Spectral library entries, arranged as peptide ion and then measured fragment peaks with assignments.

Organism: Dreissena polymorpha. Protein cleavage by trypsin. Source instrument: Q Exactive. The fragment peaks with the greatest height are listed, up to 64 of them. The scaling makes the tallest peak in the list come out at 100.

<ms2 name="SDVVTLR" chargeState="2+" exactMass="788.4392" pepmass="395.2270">
<Mz>72.081 86.097 488.319 129.102 389.250 244.165 175.119 70.066 84.081 120.081 157.061 587.387 203.066 185.165 175.071 147.113 136.076 547.295 60.045 379.724 173.128 157.097 185.092 110.072 213.020 171.149 187.107 217.134 130.087 302.133 115.051 55.055 131.081 87.056 271.176 213.087 157.134 215.139 562.316 226.155 169.133 245.127 213.159 256.129 158.093 101.108 288.203 187.144 84.045 360.155 372.224 201.123 199.145 305.181 450.243 112.087 470.307 437.238 169.097 590.297 215.101 204.134 197.128 391.237</Mz>
<abundance>100.0 61.1 50.9 43.9 37.4 34.6 33.7 29.7 29.4 25.0 23.9 23.7 22.3 20.9 19.7 14.5 14.2 11.1 10.5 10.4 10.3 10.3 9.0 8.5 8.4 8.0 7.7 7.5 7.3 7.0 6.3 6.1 6.0 5.8 5.4 5.1 5.0 4.8 4.6 4.5 4.4 4.3 4.2 4.2 4.1 4.0 4.0 3.8 3.7 3.7 3.5 3.2 2.2 2.1 2.1 2.0 2.0 2.0 1.9 1.9 1.9 1.7 1.7 1.7</abundance>
<assignment>"immonium V" "immonium L/I" "y_4" "" "y_3" "" "y_1" "" "" "" "" "y_5" "b_2" "" "a_2" "" "" "" "a_1" "" "internal VT-CO" "" "" "" "" "internal VV-CO" "internal DV-CO" "" "" "b_3" "" "" "" "" "y_2-NH3" "" "" "internal TL" "" "" "" "" "" "" "y_1-NH3" "" "y_2" "internal TL-CO" "" "" "y_3-NH3" "internal VT" "internal VV" "" "" "immonium R-NH3" "y_4-H2O" "" "" "" "internal DV" "" "internal TL-H2O" ""</assignment>
</ms2>
P(correct): 95%

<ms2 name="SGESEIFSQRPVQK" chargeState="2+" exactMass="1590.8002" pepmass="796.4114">
<Mz>989.548 129.102 842.489 1102.635 110.071 274.102 217.081 843.482 682.386 472.168 175.119 972.518 212.103 490.177 136.076 258.144 130.086 1318.699 214.350 147.112 1231.688 145.060 498.266 1319.676 755.457 590.306 199.071 1035.614 1034.623 223.155 127.086 471.291 861.468 569.301 589.297 1121.529 1039.558 525.303 242.185 627.398 1289.626 585.255 1104.626 187.071 214.371 755.317 240.133 839.495 838.494 343.125 244.164 242.150 974.540 256.092 169.096 454.158 270.180 145.210 155.080</Mz>
<abundance>100.0 76.4 48.2 36.7 27.8 27.3 23.8 23.4 22.7 20.8 18.8 17.3 16.7 16.6 16.6 16.1 15.9 15.6 10.3 10.1 9.9 9.7 9.1 8.5 8.4 8.4 8.3 8.2 8.1 7.6 7.5 7.5 7.5 7.4 7.3 7.1 7.0 6.9 6.9 6.7 6.7 6.7 6.6 6.5 6.3 6.3 6.3 6.2 6.2 6.1 6.1 5.9 5.6 5.2 5.1 5.0 4.9 4.6 4.5</abundance>
<assignment>"y_8" "y_1-H2O" "y_7" "y_9" "" "b_3" "internal ES" "" "" "b_5-H2O" "" "y_8-NH3" "" "b_5" "" "y_2-NH3" "y_1-NH3" "y_11" "" "y_1" "y_10" "b_2" "" "" "y_6" "" "internal ES-H2O" "" "" "" "" "y_4" "" "" "" "b_10" "" "" "" "y_5" "" "b_6-H2O" "" "internal GE" "" "" "" "" "" "b_4-H2O" "" "" "" "b_3-H2O" "" "" "" "" ""</assignment>
</ms2>
P(correct): 99%

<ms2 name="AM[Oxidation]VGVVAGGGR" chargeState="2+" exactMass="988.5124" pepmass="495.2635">
<Mz>138.055 672.378 771.446 219.079 516.289 202.053 129.102 70.066 84.081 417.219 86.097 136.075 615.358 346.181 213.069 147.113 72.081 155.081 127.087 84.045 110.072 318.147 175.119 120.081 375.168 410.239 256.166 171.112 130.086 444.701 226.156 400.194 212.102 219.116 332.126 74.060 613.297 199.108 279.097 329.154 677.293 290.152 115.087 362.196 372.223 158.092 727.337 197.164 240.134 101.071 446.244 547.790 141.102 791.337 514.233 463.267 304.131 247.111 273.127 327.202 723.378 116.071 254.151 87.056</Mz>
<abundance>100.0 78.3 69.2 63.8 45.6 42.4 38.5 29.3 27.1 25.9 23.7 22.9 16.0 14.0 13.3 12.9 12.2 12.2 11.1 10.8 9.6 8.3 7.7 7.4 7.3 6.8 6.7 6.7 6.5 6.0 4.3 3.9 3.8 3.8 3.7 3.6 3.4 3.4 3.2 3.0 3.0 3.0 2.9 2.6 2.6 2.5 2.4 2.4 2.4 2.3 2.3 2.3 2.3 2.3 2.3 2.3 2.2 2.2 2.2 2.2 2.1 2.1 2.1 2.1</abundance>
<assignment>"" "y_8" "y_9" "b_2" "y_6" "" "" "" "" "y_5" "" "" "y_7" "y_4" "" "" "immonium V" "b_2-CH4SO" "" "" "" "b_3" "y_1" "" "b_4" "b_5-CH4SO" "internal VGV" "internal VA" "" "" "" "y_5-NH3" "" "internal M[Oxidation]V-CO" "" "" "" "" "" "y_4-NH3" "" "a_3" "" "" "" "y_1-NH3" "" "" "" "" "" "" "" "" "" "precursor-CH4SO²⁺" "internal M[Oxidation]VG" "internal M[Oxidation]V" "" "internal GVVA" "" "" "b_3-CH4SO" ""</assignment>
</ms2>
P(correct): 99%

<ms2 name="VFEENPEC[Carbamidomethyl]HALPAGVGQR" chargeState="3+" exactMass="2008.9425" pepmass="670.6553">
<Mz>684.379 219.149 797.463 868.503 247.144 696.348 1005.564 516.291 175.119 1165.586 249.123 277.118 595.236 708.315 882.910 587.327 360.199 387.132 227.103 967.357 242.149 1391.674 882.409 355.124 667.350 831.394 259.092 1157.577 930.457 369.133 241.083 978.543 583.300 496.197 298.096 949.346 524.190 223.107 709.284 376.189 249.159 955.947 244.093 406.159 753.373 342.693 209.104 823.367 304.177 373.135 251.103 817.885 873.422 1080.439 818.398 896.330 822.356 878.324 169.097 178.053 304.976 951.401 199.107 567.227</Mz>
<abundance>100.0 57.1 29.1 28.8 23.1 22.9 15.9 12.8 12.3 11.2 10.0 9.6 9.5 9.0 8.5 8.3 8.0 7.8 7.7 7.2 7.0 6.9 6.7 6.6 6.2 5.8 5.4 4.9 3.2 3.1 3.0 2.9 2.8 2.8 2.7 2.6 2.5 2.5 2.4 2.4 2.4 2.3 2.2 2.2 2.1 2.1 2.1 2.0 2.0 2.0 2.0 2.0 2.0 2.0 2.0 1.9 1.9 1.9 1.8 1.8 1.8 1.8 1.8 1.7</abundance>
<assignment>"y_7" "a_2" "y_8" "y_9" "b_2" "y_13²⁺" "y_10" "y_5" "y_1" "y_11" "internal FE-CO" "internal FE" "" "internal PEC[Carbamidomethyl]HAL" "y_16²⁺+i" "y_6" "y_3" "internal PEC[Carbamidomethyl]" "internal PE" "" "" "y_13" "y_16²⁺" "internal EEN-H2O" "y_7-NH3" "" "internal EE" "" "" "internal C[Carbamidomethyl]HA" "internal EE-H2O" "" "y_11²⁺" "" "internal C[Carbamidomethyl]H" "" "internal PEC[Carbamidomethyl]H" "" "" "b_3" "" "y_17²⁺" "internal EN" "internal FEE" "y_14²⁺" "y_7²⁺" "internal HA" "" "" "internal EEN" "" "y_15²⁺" "" "" "" "" "" "" "internal PA" "" "" "" "internal PE-CO" ""</assignment>
</ms2>
P(correct): 99%